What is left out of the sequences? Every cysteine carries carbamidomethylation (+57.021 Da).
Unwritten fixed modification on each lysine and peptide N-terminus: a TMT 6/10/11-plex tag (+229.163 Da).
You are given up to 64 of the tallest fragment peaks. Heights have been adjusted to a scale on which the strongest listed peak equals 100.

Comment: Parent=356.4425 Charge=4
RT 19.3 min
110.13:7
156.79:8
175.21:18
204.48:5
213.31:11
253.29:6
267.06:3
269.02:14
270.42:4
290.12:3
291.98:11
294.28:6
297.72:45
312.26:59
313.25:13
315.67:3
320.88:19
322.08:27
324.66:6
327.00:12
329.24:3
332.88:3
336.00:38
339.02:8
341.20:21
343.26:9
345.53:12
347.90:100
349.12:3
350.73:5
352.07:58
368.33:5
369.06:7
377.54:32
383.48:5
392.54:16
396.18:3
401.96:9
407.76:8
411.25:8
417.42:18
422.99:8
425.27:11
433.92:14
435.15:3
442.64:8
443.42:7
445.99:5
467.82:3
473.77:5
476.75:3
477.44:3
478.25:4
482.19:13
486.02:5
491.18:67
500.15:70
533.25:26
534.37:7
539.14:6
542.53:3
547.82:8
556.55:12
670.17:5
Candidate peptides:
1. MGDHLTNLHR [99%]
Modifications: only the fixed ones; Molecular formula: C57[13C]4H100N19[15N]O17S; Calculated monoisotopic mass: 1421.7401 Da; Error: +0.6 ppm; Backbone bonds with an ion: 7 of 9; Source protein: Ferritin light chain (FTL, P02792); Taxon: Homo sapiens; Precursor neutral mass: 1421.741 Da; Stretches of unproven order: M1-D3
Interpreted peaks:
immonium H 110.13
y2 2+ 156.79
y1 175.21
y3 2+ 213.31
y7 3+ 297.72
y2 312.26
y5 2+ 320.88
y8 3+ or b4 2+ 336.00
prec-H2O 4+ 352.07
y6 2+ 377.54
b5 2+ 392.54
y3 425.27
b6-H2O 2+ 433.92
b6 2+ 442.64
y7 2+ 445.99
b7 2+ 500.15
b3 533.25
b3 13C 534.37
b8 2+ 556.55

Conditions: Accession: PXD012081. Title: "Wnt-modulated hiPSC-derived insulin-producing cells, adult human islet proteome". The biological source of the sample is Homo sapiens. Experimental condition: run type: fraction series; material: hiPSC-derived pancreatic endocrine cells and adult pancreatic islets (mixed in TMT pool); extract: basic pH reversed-phase peptide fraction. The peptides result from digestion with trypsin. Spectra were acquired by CID fragmentation; the instrument was Orbitrap Fusion. Fragment m/z values are accurate only to about 0.5.